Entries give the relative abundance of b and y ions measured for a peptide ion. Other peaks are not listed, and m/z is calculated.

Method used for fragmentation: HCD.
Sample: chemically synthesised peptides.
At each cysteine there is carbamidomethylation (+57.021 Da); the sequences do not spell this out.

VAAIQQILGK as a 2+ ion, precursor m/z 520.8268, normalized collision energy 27
<pre>
> 147.113=40 (y1+)
> 171.113=799 (b2+)
> 204.134=380 (y2+)
> 242.150=599 (b3+)
> 317.218=180 (y3+)
> 343.713=70 (y6++)
> 355.234=110 (b4+)
> 400.255=140 (y7++)
> 430.302=100 (y4+)
> 435.774=160 (y8++)
> 471.293=100 (y9++)
> 483.293=70 (b5+)
> 558.361=220 (y5+)
> 611.351=40 (b6+)
> 686.420=799 (y6+)
> 724.435=80 (b7+)
> 799.504=400 (y7+)
> 837.519=50 (b8+)
> 870.541=999 (y8+)
> 941.578=340 (y9+)
</pre>

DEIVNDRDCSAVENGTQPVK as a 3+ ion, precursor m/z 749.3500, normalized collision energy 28
<pre>
> 147.113=123 (y1+)
> 245.077=797 (b2+)
> 343.234=348 (y3+)
> 358.161=427 (b3+)
> 436.727=11 (y8++)
> 457.229=90 (b4+)
> 471.293=22 (y4+)
> 486.261=34 (y9++)
> 572.340=34 (y5+)
> 602.749=45 (b10++)
> 629.362=191 (y6+)
> 638.267=79 (b11++)
> 687.801=22 (b12++)
> 743.405=415 (y7+)
> 780.875=67 (y14++)
> 837.855=22 (b15++)
> 838.389=101 (y15++)
> 842.400=11 (b7+)
> 872.447=584 (y8+)
> 895.410=640 (y16++)
> 944.945=999 (y17++)
> 957.427=34 (b8+)
> 971.516=281 (y9+)
> 1001.487=438 (y18++)
> 1042.553=67 (y10+)
> 1117.458=34 (b9+)
> 1129.585=34 (y11+)
> 1204.490=45 (b10+)
> 1275.527=225 (b11+)
> 1374.595=79 (b12+)
> 1503.638=22 (b13+)
</pre>

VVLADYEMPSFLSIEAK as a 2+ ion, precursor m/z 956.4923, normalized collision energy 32
<pre>
> 147.113=60 (y1+)
> 199.144=969 (b2+)
> 218.150=130 (y2+)
> 312.228=390 (b3+)
> 347.193=130 (y3+)
> 383.265=60 (b4+)
> 460.277=100 (y4+)
> 498.292=110 (b5+)
> 547.309=260 (y5+)
> 561.797=10 (y10++)
> 660.393=140 (y6+)
> 790.398=80 (b7+)
> 807.461=70 (y7+)
> 894.493=60 (y8+)
> 921.439=30 (b8+)
> 991.546=999 (y9+)
> 1122.586=360 (y10+)
> 1251.629=230 (y11+)
> 1414.692=160 (y12+)
> 1529.719=170 (y13+)
> 1600.756=120 (y14+)
> 1713.840=50 (y15+)
</pre>

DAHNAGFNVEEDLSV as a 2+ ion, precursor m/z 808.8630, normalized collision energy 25
<pre>
> 118.086=40 (y1+)
> 205.118=669 (y2+)
> 318.202=80 (y3+)
> 324.130=50 (b3+)
> 414.175=50 (b8++)
> 433.229=40 (y4+)
> 438.173=70 (b4+)
> 463.709=190 (b9++)
> 509.210=160 (b5+)
> 528.231=310 (b10++)
> 562.272=50 (y5+)
> 566.232=70 (b6+)
> 592.752=180 (b11++)
> 650.265=999 (b12++)
> 691.314=70 (y6+)
> 706.807=200 (b13++)
> 713.300=240 (b7+)
> 750.323=350 (b14++)
> 827.343=230 (b8+)
> 904.426=20 (y8+)
> 926.411=569 (b9+)
> 1055.454=270 (b10+)
> 1184.497=200 (b11+)
> 1299.524=549 (b12+)
> 1412.608=220 (b13+)
</pre>

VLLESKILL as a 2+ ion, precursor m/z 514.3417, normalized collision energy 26
<pre>
> 132.102=160 (y1+)
> 213.160=999 (b2+)
> 245.186=100 (y2+)
> 326.244=130 (b3+)
> 392.252=20 (b7++)
> 408.265=210 (y7++)
> 448.794=20 (b8++)
> 455.286=40 (b4+)
> 464.808=70 (y8++)
> 486.365=40 (y4+)
> 573.397=210 (y5+)
> 670.413=30 (b6+)
> 702.440=270 (y6+)
> 783.497=120 (b7+)
> 815.524=599 (y7+)
> 896.582=60 (b8+)
> 928.608=60 (y8+)
</pre>

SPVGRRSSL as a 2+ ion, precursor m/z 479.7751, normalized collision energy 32
<pre>
> 185.092=999 (b2+)
> 284.160=333 (b3+)
> 327.196=500 (b6++)
> 370.712=166 (b7++)
> 414.228=666 (b8++)
> 436.259=500 (y8++)
> 462.267=666 (y4+)
</pre>

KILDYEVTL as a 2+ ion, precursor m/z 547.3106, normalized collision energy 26
<pre>
> 132.102=400 (y1+)
> 233.150=949 (y2+)
> 242.186=20 (b2+)
> 332.218=30 (y3+)
> 355.270=50 (b3+)
> 381.705=40 (b6++)
> 431.239=30 (b7++)
> 461.261=10 (y4+)
> 470.297=80 (b4+)
> 481.763=220 (b8++)
> 633.361=110 (b5+)
> 762.403=450 (b6+)
> 861.472=999 (b7+)
> 962.519=410 (b8+)
</pre>

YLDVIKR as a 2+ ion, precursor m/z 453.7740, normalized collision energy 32
<pre>
> 175.119=160 (y1+)
> 258.187=10 (y4++)
> 277.155=290 (b2+)
> 303.214=50 (y2+)
> 315.700=40 (y5++)
> 372.242=70 (y6++)
> 392.182=80 (b3+)
> 416.298=130 (y3+)
> 491.250=20 (b4+)
> 515.366=230 (y4+)
> 630.393=999 (y5+)
> 743.477=999 (y6+)
</pre>

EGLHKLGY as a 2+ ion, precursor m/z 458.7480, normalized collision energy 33
<pre>
> 182.081=999 (y1+)
> 187.071=190 (b2+)
> 239.103=559 (y2+)
> 309.174=759 (y5++)
> 352.187=70 (y3+)
> 365.716=200 (y6++)
> 368.211=160 (b7++)
> 394.227=370 (y7++)
> 437.214=100 (b4+)
> 480.282=629 (y4+)
> 565.309=100 (b5+)
> 617.341=669 (y5+)
> 678.393=90 (b6+)
> 730.425=60 (y6+)
> 735.415=290 (b7+)
</pre>

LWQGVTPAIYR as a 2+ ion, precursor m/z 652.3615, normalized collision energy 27
<pre>
> 175.119=50 (y1+)
> 300.171=649 (b2+)
> 310.182=80 (y5++)
> 338.182=80 (y2+)
> 360.706=30 (y6++)
> 428.229=150 (b3+)
> 451.266=20 (y3+)
> 485.251=90 (b4+)
> 502.780=110 (y9++)
> 522.303=20 (y4+)
> 584.319=50 (b5+)
> 595.819=60 (y10++)
> 619.356=480 (y5+)
> 685.367=20 (b6+)
> 720.404=549 (y6+)
> 819.472=150 (y7+)
> 876.494=999 (y8+)
> 1004.552=799 (y9+)
</pre>

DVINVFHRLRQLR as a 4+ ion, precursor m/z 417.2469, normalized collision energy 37
<pre>
> 175.119=480 (y1+)
> 215.103=150 (b2+)
> 288.203=120 (y2+)
> 326.874=40 (y7+++)
> 343.227=50 (y5++)
> 375.897=90 (y8+++)
> 408.919=200 (y9+++)
> 416.262=100 (y3+)
> 446.934=629 (y10+++)
> 484.628=999 (y11+++)
> 489.807=80 (y7++)
> 563.341=230 (y8++)
> 612.875=150 (y9++)
> 669.897=330 (y10++)
</pre>